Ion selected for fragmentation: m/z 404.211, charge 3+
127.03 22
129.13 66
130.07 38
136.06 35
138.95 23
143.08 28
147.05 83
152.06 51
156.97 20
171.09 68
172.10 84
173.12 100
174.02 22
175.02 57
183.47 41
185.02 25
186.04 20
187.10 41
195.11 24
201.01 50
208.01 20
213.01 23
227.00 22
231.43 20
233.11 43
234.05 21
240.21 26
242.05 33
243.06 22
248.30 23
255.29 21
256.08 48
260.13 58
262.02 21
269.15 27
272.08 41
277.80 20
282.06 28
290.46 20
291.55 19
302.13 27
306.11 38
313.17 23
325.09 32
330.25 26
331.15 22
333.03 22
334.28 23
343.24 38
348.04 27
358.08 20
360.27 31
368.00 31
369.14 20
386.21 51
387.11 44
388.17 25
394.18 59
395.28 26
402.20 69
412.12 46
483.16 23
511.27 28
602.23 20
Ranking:
1. ERS[Phospho]GVSLAALK (prob. 0.65)
2. ERSGVS[Phospho]LAALK (prob. 0.35)
Measured neutral mass: 1209.611 Da
Peak labels under the best match:
mz,ion
147.05,y1
260.13,y2
402.20,y4
602.23,y6
313.17,y3-H2O
412.12,b4-H3PO4
256.08,b5-H3PO4(2+) or b4(2+)

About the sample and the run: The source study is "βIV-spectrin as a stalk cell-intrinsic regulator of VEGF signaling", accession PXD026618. Sample origin: Mus musculus. The study asks how the cytoskeletal protein betaIV-spectrin regulates sprouting angiogenesis and VEGF receptor 2 signaling. Proteomes and phosphoproteomes of control and betaIV-spectrin knockdown (shRNA) mouse embryonic endothelial cells were compared by label-free LC-MS/MS. The sample: material: endothelial cells; extract: phosphopeptide enrichment, TiO2. Source instrument: Orbitrap Fusion Lumos. Fragments were measured at unit resolution, so match them within 0.5 m/z.